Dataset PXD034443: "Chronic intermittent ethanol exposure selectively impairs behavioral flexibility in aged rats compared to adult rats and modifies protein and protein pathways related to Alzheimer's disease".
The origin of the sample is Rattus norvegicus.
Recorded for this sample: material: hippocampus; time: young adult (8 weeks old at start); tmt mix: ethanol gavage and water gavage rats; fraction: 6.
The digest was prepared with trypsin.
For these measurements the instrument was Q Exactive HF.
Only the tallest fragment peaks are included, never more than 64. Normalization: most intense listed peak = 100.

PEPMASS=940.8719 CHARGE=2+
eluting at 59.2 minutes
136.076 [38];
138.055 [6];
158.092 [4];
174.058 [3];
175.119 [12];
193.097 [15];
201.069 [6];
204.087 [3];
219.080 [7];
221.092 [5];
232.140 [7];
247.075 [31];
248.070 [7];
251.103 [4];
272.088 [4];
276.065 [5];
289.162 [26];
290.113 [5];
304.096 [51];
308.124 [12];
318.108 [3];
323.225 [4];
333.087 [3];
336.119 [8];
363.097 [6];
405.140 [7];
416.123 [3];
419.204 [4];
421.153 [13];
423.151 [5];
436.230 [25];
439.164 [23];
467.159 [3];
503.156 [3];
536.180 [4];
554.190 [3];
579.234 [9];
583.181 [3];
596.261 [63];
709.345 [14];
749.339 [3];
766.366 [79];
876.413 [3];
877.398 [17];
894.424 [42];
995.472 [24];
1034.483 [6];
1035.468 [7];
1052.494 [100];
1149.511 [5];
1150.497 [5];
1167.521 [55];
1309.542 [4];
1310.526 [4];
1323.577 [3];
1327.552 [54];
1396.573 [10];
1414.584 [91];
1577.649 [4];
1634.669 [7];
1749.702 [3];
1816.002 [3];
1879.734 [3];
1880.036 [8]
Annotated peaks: y1 (175.12) | y2 (232.14) | y3 (289.16) | y4 (436.23) | y5 (596.26) | y6 (709.35) | y7 (766.37) | y8 (894.42) | y9 (995.47) | y10 (1052.49) | y11 (1167.52) | y12 (1327.55) | y13 (1414.58) | y14 (1577.65) | y15 (1634.67) | y16 (1749.70) | b2 (247.08) | b3 (304.10) | b4 (467.16) | b5 (554.19) | y1-NH3 (158.09) | y4-NH3 (419.20) | y5-NH3 (579.23) | y7-NH3 (749.34) | y8-NH3 (877.40) | y10-H2O (1034.48) | y10-NH3 (1035.47) | y11-H2O (1149.51) | y11-NH3 (1150.50) | y12-H2O (1309.54) | y12-NH3 (1310.53) | y13-H2O (1396.57) | b5-H2O (536.18) | a2 (219.08) | a4 (439.16) | internal GY-CO (193.10) | internal GY (221.09) | internal SC(cam) (248.07) | internal YS (251.10) | internal C(cam)D (276.07) | internal GYS-H2O (290.11) | internal GYS (308.12) | internal C(cam)DG (333.09) | internal DGY (336.12) | internal SC(cam)D (363.10) | internal DGYS (423.15) | imm. Y (136.08)
ID: MDGYSC(cam)DGTQGIC(cam)FGGR (0.99)
Molecular formula: C75H113N23O28S3
Theoretical neutral mass: 1879.7288 Da
Backbone bonds with an ion: 16 of 16
Measured neutral mass: 1879.729 Da
Order taken from the database: none